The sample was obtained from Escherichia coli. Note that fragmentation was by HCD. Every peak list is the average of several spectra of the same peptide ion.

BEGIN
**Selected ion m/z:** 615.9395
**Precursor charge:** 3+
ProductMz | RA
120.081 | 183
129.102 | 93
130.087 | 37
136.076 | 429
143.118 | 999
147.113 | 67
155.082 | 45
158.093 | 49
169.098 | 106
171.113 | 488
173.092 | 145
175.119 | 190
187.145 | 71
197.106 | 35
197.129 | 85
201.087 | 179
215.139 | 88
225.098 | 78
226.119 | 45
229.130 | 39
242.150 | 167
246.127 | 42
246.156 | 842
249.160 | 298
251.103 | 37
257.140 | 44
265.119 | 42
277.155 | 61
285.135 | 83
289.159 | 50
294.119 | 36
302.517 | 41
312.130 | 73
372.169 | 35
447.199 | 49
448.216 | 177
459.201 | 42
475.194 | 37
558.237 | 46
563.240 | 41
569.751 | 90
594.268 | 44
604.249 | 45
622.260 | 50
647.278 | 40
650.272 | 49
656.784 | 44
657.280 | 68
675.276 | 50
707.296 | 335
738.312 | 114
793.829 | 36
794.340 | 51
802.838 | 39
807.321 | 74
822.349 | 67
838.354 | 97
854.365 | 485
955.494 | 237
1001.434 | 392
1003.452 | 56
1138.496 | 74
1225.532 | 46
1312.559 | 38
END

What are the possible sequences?
GLAEYSSHFFGSDSDAR, 0.99

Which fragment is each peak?
immonium F = 120.081; immonium Y = 136.076; a2+ = 143.118; y1-NH3+ = 158.093; b2+ = 171.113; AE-CO internal = 173.092; y1+ = 175.119; SH-CO internal = 197.106; AE internal = 201.087; SH internal = 225.098; y2-NH3+ = 229.130; b3+ = 242.150; y2+ = 246.156; YS internal = 251.103; HF-CO internal = 257.140; HF internal = 285.135; SSH-H2O internal = 294.119; SSH internal = 312.130; SHF internal = 372.169; y4+ = 448.216; SSHF internal = 459.201; YSSH internal = 475.194; y5+ = 563.240; y10++ = 569.751; y6+ = 650.272; y12++ = 656.784; y12++ 13C = 657.280; y7+ = 707.296; y13++ = 738.312; y14-H2O++ = 793.829; y14-H2O++ 13C = 794.340; y14++ = 802.838; y15++ = 838.354; y8+ = 854.365; y9+ = 1001.434; y10+ = 1138.496; y11+ = 1225.532; y12+ = 1312.559